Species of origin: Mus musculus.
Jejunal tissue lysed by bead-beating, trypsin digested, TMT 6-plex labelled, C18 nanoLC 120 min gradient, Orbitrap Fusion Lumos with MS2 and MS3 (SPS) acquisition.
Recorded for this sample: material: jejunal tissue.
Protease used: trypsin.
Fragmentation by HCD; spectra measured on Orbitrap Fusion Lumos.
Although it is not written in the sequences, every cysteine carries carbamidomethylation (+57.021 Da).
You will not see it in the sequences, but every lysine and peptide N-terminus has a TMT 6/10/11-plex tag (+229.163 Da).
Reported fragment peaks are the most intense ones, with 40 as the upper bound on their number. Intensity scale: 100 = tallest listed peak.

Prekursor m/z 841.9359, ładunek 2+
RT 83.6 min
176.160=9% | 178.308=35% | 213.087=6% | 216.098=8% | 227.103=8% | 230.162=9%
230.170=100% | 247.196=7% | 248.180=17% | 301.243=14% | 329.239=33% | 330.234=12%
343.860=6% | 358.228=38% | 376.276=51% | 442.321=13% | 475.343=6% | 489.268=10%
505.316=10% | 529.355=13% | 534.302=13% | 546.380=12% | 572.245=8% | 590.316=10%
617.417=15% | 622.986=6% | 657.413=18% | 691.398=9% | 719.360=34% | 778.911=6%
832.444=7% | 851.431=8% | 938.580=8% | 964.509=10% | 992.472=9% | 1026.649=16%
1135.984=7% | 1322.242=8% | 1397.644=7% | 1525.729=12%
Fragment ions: y1+ 376.276, y2+ 505.316, y3+ 691.398, y4+ 851.431, y5+ 964.509, b1+ 358.228, b2+ 489.268, b3+ 590.316, b4+ 719.360, b5+ 832.444, b6+ 992.472, a1+ 330.234, cleaved tag 230.170
Candidate: QMTELCWEK
Reliability: 99%
Theoretical neutral mass: 1681.8573 Da | Mass error: -0.1 ppm | Bonds covered: 8 of 8 | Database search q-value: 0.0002 | Residues whose order the peaks leave open: none